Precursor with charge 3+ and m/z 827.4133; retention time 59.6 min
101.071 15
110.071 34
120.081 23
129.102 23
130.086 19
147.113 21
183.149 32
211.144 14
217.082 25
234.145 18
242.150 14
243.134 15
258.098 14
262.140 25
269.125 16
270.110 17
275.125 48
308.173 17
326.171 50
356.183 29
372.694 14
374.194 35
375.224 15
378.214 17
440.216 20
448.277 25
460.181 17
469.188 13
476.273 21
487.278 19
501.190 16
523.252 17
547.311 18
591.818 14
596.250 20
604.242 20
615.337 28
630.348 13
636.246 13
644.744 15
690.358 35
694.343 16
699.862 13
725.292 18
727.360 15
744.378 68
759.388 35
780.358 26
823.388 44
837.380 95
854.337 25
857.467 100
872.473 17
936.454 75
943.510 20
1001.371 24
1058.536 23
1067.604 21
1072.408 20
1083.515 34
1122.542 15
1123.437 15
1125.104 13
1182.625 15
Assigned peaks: 147.113 (y1) | 234.145 (y2) | 448.277 (y4) | 780.358 (y7) | 837.380 (y8) | 936.454 (y9) | 1083.515 (y10) | 275.125 (b2) | 374.194 (b3) | 487.278 (b4) | 615.337 (b5) | 308.173 (b5++) | 744.378 (b6) | 372.694 (b6++) | 857.467 (b7) | 1067.604 (b9) | 1182.625 (b10) | 591.818 (b10++) | 129.102 (y1-H2O) | 130.086 (y1-NH3) | 356.183 (b3-H2O) | 727.360 (b6-NH3) | 690.358 (b12-H2O++) | 183.149 (int. LP-CO) | 211.144 (int. LP) | 217.082 (int. DT) | 242.150 (int. IQ) | 243.134 (int. EL) | 326.171 (int. PLD) | 440.216 (int. PLDN) | 101.071 (imm Q) | 110.071 (imm H) | 120.081 (imm F)
Suggested sequence: HHVIQELPLDNTFVGGC(cam)DTLSK, probability 99%
Modifications: carbamidomethylation on C17 | Chemical formula: C108H170N30O35S | Monoisotopic mass: 2479.2166 Da | Error: +0.6 ppm | Share of listed intensity explained: 64% | Source protein: Protocadherin-9 (PCDH9, Q9HC56) | Position in protein: 961-982 | Protein's organism: Homo sapiens | Observed mass: 2479.218 Da | Order not shown by the fragments: P8-L9, N11-T12, G16-D18, T19-L20

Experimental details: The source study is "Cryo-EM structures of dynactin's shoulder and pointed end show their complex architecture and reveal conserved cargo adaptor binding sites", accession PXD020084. The material is from Homo sapiens. Proteolysis: trypsin. Instrument: Orbitrap Fusion Lumos.